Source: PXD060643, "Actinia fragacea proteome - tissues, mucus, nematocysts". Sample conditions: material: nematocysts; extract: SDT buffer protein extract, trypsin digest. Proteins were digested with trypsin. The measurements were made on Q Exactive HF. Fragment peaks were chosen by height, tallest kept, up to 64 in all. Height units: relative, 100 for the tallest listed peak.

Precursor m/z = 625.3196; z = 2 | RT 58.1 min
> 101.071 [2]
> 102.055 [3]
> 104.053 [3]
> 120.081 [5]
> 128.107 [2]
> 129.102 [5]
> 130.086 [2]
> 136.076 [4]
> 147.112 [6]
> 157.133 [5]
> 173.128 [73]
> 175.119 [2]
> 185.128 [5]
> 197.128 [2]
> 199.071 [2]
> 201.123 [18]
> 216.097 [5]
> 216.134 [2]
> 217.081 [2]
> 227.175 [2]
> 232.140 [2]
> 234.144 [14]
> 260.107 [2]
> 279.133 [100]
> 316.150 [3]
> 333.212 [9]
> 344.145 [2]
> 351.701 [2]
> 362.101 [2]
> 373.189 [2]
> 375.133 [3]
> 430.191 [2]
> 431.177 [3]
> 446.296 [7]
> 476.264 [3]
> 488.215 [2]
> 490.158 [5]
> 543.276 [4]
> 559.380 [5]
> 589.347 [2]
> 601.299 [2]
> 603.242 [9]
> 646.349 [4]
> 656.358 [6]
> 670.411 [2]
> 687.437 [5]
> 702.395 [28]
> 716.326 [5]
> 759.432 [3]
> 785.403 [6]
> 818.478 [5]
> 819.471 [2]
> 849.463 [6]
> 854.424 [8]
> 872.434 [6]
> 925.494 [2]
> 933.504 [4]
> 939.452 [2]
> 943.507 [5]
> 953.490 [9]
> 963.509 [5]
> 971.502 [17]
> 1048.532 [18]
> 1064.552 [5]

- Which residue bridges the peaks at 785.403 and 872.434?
  The separation is 87.031, consistent with serine (S) at residue mass 87.032.

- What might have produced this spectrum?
  KGEDLLESVPY
Estimated confidence: 99%

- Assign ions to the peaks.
  y2 279.133 | b9 971.502 | b9-H2O 953.490 | b8-H2O 854.424 | b6 656.358 | b7 785.403 | b8 872.434 | a9 943.507 | Y immonium 136.076 | b5 543.276 | int. ESV 316.150 | E immonium 102.055 | b4 430.191